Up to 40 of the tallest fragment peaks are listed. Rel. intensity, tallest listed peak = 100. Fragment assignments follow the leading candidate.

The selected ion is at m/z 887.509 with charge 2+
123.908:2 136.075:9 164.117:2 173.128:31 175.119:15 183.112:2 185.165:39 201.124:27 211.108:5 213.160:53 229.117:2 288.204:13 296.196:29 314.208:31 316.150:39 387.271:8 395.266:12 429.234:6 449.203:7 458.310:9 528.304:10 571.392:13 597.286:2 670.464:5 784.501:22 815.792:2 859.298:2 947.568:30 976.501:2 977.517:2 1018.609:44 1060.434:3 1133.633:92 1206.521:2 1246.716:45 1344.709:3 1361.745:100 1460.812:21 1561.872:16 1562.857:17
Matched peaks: y_1 +R (175.119) | y_2 +L (288.204) | y_3 +V (387.271) | y_4 +A (458.310) | y_5 +L (571.392) | y_6 +V (670.464) | y_7 +N (784.501) | y_8 +Y (947.568) | y_9 +A (1018.609) | y_10 +D (1133.633) | y_11 +I (1246.716) | y_12 +D (1361.745) | y_13 +V (1460.812) | y_14 +T (1561.872) | b_2 +LV (213.160) | b_3 +T (314.208) | b_5 +VD (528.304) | y_12-NH3 (1344.709) | b_3-H2O (296.196) | b_4-H2O (395.266) | a_2 (185.165) | internal VT-CO (173.128) | internal VT-H2O (183.112) | internal VT (201.124) | internal DI (229.117) | internal TVD (316.150) | internal TVDI (429.234) | Imm-Y (136.075)
First choice: LVTVDIDAYNVLAVLR (99%)
Elemental formula: C81H136N20O24
Theoretical neutral mass: 1773.0036 Da
Share of listed intensity explained: 94%
From protein: Archaeal A1A0-type ATP synthase, subunit C (atpC, A0A060HTY0)
Protein positions: 207-222
Neutral mass: 1773.003 Da
Order taken from the database: L1-V2

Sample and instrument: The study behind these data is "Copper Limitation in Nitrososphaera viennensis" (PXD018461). Biological source: Nitrososphaera viennensis EN76. The study examines how the soil ammonia-oxidizing archaeon Nitrososphaera viennensis responds to copper limitation induced by the chelator TETA. Transcriptomics compared copper-limited and copper-replete cultures. Proteomics covered only two copper-limited cultures harvested on day 13, with no control proteomes. Experimental condition: strain: EN76; material: cells; treatment: copper limitation (TETA chelator); time: 13 days; extract: TRIzol protein extract. The digest was prepared with trypsin. Acquisition instrument: Q Exactive Plus. These are deconvoluted peaks, so an ion of higher charge, the precursor included, can appear at its 1+ m/z.